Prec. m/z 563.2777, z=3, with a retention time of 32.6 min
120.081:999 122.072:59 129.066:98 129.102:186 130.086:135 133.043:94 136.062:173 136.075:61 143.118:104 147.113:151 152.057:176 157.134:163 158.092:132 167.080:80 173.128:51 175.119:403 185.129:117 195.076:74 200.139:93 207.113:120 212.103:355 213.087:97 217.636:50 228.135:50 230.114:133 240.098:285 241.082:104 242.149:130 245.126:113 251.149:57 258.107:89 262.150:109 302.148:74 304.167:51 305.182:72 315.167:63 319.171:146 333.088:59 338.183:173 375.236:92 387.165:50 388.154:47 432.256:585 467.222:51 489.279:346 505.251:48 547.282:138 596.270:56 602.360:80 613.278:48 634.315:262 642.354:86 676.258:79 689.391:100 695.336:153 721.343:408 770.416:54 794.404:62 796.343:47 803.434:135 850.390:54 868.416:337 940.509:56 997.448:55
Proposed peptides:
1) NTM(ox)HLNSANSINISR	99%
Modified residues: oxidation on M3; Precursor error: +0.3 ppm; Cleavages seen: 8 of 14; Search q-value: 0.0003; Protein match: Threonine synthase (thrC, B4F2U9); Protein positions: 204-218
Peak identities: 175.119 [y1]; 262.150 [y2]; 375.236 [y3]; 489.279 [y4]; 602.360 [y5]; 689.391 [y6]; 803.434 [y7]; 613.278 [b5]; 158.092 [y1-NH3]; 245.126 [y2-NH3]; 796.343 [b7-H2O]

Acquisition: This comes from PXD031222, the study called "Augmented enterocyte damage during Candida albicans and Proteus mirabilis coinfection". Species listed for the study: Candida albicans and Proteus mirabilis HI4320. Recorded for this sample: strain: HI4320; medium: KBM cell culture medium; treatment: none (unconditioned medium); time: 5 h. Proteolysis: trypsin. Spectrometer: Q Exactive HF.